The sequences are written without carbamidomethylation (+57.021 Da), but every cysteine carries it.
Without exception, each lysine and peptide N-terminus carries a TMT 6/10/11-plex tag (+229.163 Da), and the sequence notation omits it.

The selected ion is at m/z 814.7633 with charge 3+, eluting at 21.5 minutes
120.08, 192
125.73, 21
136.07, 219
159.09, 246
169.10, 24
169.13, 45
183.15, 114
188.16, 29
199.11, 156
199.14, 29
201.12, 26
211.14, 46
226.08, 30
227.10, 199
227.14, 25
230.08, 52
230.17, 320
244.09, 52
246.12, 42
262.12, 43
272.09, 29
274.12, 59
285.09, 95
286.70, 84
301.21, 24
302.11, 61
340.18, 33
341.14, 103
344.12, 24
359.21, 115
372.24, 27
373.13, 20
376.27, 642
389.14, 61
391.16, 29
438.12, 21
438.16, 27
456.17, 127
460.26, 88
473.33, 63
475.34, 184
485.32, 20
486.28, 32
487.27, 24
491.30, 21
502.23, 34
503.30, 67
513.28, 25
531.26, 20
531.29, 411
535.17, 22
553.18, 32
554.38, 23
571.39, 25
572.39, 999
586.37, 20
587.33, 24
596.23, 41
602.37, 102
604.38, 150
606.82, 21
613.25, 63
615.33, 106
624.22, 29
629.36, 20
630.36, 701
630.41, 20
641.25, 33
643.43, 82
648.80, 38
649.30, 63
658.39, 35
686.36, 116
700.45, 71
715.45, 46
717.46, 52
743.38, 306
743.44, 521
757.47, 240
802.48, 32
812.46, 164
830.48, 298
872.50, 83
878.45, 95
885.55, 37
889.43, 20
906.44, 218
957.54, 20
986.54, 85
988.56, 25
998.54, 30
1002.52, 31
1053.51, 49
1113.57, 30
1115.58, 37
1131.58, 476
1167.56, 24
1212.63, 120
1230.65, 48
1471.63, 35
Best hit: ETAVLSWDVPENDGGAPVK [0.99]
PTMs: only the fixed ones
Molecular formula: C103[13C]8H174N24[15N]2O35
Calculated mass: 2441.2844 Da
Intensity explained: 71%
Bonds covered: 17 of 18
Residues whose order the peaks leave open: W7-D8
What each peak is: 572.39 is y(3) | 630.36 is b(4) | 376.27 is y(1) | 743.44 is b(5) | 1131.58 is b(8) | 531.29 is b(3) | 230.17 is intact tag | 830.48 is b(6) | 159.09 is immonium W | 757.47 is y(6) | 227.10 is internal PE | 475.34 is y(2) | 812.46 is b(6)-H2O | 199.11 is internal PE-CO | 456.17 is internal PEND | 1212.63 is y(10) | 359.21 is b(1) | 341.14 is internal PEN | 602.37 is a(4) | 460.26 is b(2) | 986.54 is y(8) | 286.70 is y(3)++ | 872.50 is y(7) | 643.43 is y(4) | 700.45 is y(5) | 503.30 is a(3) | 302.11 is internal WD | 389.14 is internal SWD | 274.12 is internal SW | 230.08 is internal ND | 244.09 is internal EN | 1230.65 is b(9) | 715.45 is a(5) | 246.12 is internal SW-CO | 1115.58 is y(9) | 502.23 is internal LSWD | 802.48 is a(6) | 998.54 is b(7)-H2O | 1113.57 is b(8)-H2O | 226.08 is internal EN-H2O | 201.12 is internal LS | 513.28 is b(3)-H2O | 169.10 is internal AP | 344.12 is internal NDGG | 554.38 is y(3)-H2O | 606.82 is y(10)++

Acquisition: Proteolysis was carried out with trypsin. The method of fragmentation was HCD.